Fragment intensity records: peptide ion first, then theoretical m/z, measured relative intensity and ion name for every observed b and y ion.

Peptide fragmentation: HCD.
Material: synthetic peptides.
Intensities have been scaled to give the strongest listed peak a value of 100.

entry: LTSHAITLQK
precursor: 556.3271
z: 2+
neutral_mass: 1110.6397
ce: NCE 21
peak_list:
  147.113: 23  # y1
  215.139: 15  # b2
  275.171: 10  # y2
  388.255: 5  # y3
  405.745: 29  # y7++
  439.230: 13  # b4
  449.261: 100  # y8++
  483.274: 4  # b9++
  489.303: 19  # y4
  499.785: 41  # y9++
  510.267: 20  # b5
  602.387: 16  # y5
  623.351: 15  # b6
  673.424: 29  # y6
  724.399: 9  # b7
  810.483: 12  # y7
  837.483: 11  # b8
  897.515: 30  # y8
  965.541: 26  # b9

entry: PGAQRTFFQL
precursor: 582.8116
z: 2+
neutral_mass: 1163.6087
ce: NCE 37
peak_list:
  132.102: 30  # y1
  155.081: 67  # b2
  226.119: 28  # b3
  255.643: 5  # b5++
  260.160: 14  # y2
  306.167: 21  # b6++
  354.177: 8  # b4
  379.701: 53  # b7++
  407.229: 3  # y3
  453.235: 28  # b8++
  510.278: 25  # b5
  517.264: 16  # b9++
  611.326: 25  # b6
  758.394: 87  # b7
  811.446: 13  # y6
  905.463: 100  # b8
  939.505: 15  # y7
  1010.542: 29  # y8
  1033.521: 18  # b9
  1067.563: 100  # y9

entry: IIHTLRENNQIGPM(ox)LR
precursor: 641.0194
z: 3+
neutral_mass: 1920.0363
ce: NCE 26
peak_list:
  175.119: 2  # y1
  227.175: 11  # b2
  295.160: 5  # y5++
  364.234: 27  # b3
  465.282: 2  # b4
  532.291: 9  # y4
  589.313: 41  # y5
  610.331: 41  # b10++
  666.873: 18  # b11++
  672.346: 9  # y11++
  695.383: 11  # b12++
  702.397: 16  # y6
  728.888: 23  # y12++
  779.412: 89  # y13++
  830.455: 5  # y7
  847.941: 100  # y14++

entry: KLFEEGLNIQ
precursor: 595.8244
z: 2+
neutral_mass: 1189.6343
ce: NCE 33
peak_list:
  147.076: 100  # y1
  242.186: 5  # b2
  260.160: 25  # y2
  374.203: 2  # y3
  389.255: 8  # b3
  518.297: 7  # b4
  522.790: 4  # b9++
  647.340: 9  # b5
  704.361: 27  # b6
  817.445: 35  # b7
  931.488: 72  # b8
  1044.572: 20  # b9

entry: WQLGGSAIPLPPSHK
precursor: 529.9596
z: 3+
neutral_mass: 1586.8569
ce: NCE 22
peak_list:
  147.113: 2  # y1
  283.158: 16  # y5++
  315.145: 13  # b2
  388.227: 94  # y7++
  428.229: 4  # b3
  444.769: 4  # y8++
  468.257: 2  # y4
  565.309: 73  # y5
  580.825: 6  # y12++
  629.304: 1  # b6
  637.367: 28  # y13++
  678.393: 6  # y6
  700.341: 55  # b7
  775.446: 100  # y7
  813.425: 27  # b8
  1023.562: 2  # b10

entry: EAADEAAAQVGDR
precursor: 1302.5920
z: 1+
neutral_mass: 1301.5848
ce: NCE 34
peak_list:
  175.119: 93  # y1
  201.087: 4  # b2
  272.124: 8  # b3
  290.146: 4  # y2
  347.167: 10  # y3
  387.151: 16  # b4
  446.236: 12  # y4
  516.194: 10  # b5
  574.294: 7  # y5
  587.231: 18  # b6
  645.331: 10  # y6
  658.268: 19  # b7
  716.369: 8  # y7
  729.305: 14  # b8
  787.406: 37  # y8
  857.364: 7  # b9
  916.448: 100  # y9
  956.432: 4  # b10
  1013.453: 2  # b11
  1031.475: 6  # y10
  1102.512: 4  # y11
  1128.480: 2  # b12
  1173.549: 16  # y12

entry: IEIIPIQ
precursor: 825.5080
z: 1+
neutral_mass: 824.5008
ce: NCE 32
peak_list:
  147.076: 40  # y1
  243.134: 69  # b2
  260.160: 13  # y2
  356.218: 55  # b3
  357.213: 100  # y3
  469.302: 4  # b4
  470.297: 11  # y4

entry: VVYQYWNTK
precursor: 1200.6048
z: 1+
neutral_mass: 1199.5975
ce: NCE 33
peak_list:
  147.113: 6  # y1
  199.144: 35  # b2
  248.160: 24  # y2
  362.203: 81  # y3
  490.266: 55  # b4
  548.283: 100  # y4
  653.329: 42  # b5
  711.346: 70  # y5
  839.405: 33  # y6
  953.452: 8  # b7
  1002.468: 38  # y7
  1101.536: 5  # y8

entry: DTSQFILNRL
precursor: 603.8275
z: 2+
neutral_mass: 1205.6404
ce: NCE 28
peak_list:
  217.082: 27  # b2
  288.203: 8  # y2
  304.114: 2  # b3
  402.246: 34  # y3
  432.173: 12  # b4
  452.274: 3  # y7++
  495.790: 3  # y8++
  515.330: 78  # y4
  538.280: 1  # b9++
  579.241: 21  # b5
  628.414: 75  # y5
  692.325: 6  # b6
  775.482: 100  # y6
  805.409: 2  # b7
  903.541: 20  # y7
  990.573: 27  # y8

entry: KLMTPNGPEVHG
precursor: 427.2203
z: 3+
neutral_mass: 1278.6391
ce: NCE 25
peak_list:
  213.098: 34  # y2
  242.186: 8  # b2
  269.635: 89  # y5++
  286.167: 6  # b5++
  298.145: 35  # y6++
  312.167: 28  # y3
  343.189: 11  # b6++
  371.699: 20  # b7++
  373.227: 45  # b3
  403.693: 27  # y8++
  441.209: 44  # y4
  454.217: 17  # y9++
  474.274: 100  # b4
  538.262: 69  # y5
  571.327: 17  # b5
  595.283: 59  # y6
  685.370: 15  # b6
  709.326: 14  # y7
  742.392: 12  # b7
  806.379: 3  # y8

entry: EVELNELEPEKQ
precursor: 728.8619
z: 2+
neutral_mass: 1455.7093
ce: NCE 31
peak_list:
  147.076: 7  # y1
  229.118: 21  # b2
  275.171: 26  # y2
  358.161: 22  # b3
  404.214: 6  # y3
  471.245: 3  # b4
  501.267: 100  # y4
  585.288: 3  # b5
  630.309: 13  # y5
  714.330: 5  # b6
  743.393: 14  # y6
  872.436: 9  # y7
  986.479: 29  # y8
  1099.563: 15  # y9
  1228.606: 21  # y10

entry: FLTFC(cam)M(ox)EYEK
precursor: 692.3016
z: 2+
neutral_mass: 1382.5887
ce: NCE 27
peak_list:
  147.113: 9  # y1
  261.160: 59  # b2
  276.155: 6  # y2
  362.207: 21  # b3
  438.167: 6  # y6++
  439.219: 7  # y3
  511.702: 13  # y7++
  562.225: 35  # y8++
  568.261: 5  # y4
  618.767: 9  # y9++
  715.297: 11  # y5
  875.327: 47  # y6
  945.384: 1  # b7
  1022.396: 44  # y7
  1108.448: 1  # b8
  1123.443: 100  # y8
  1236.527: 5  # y9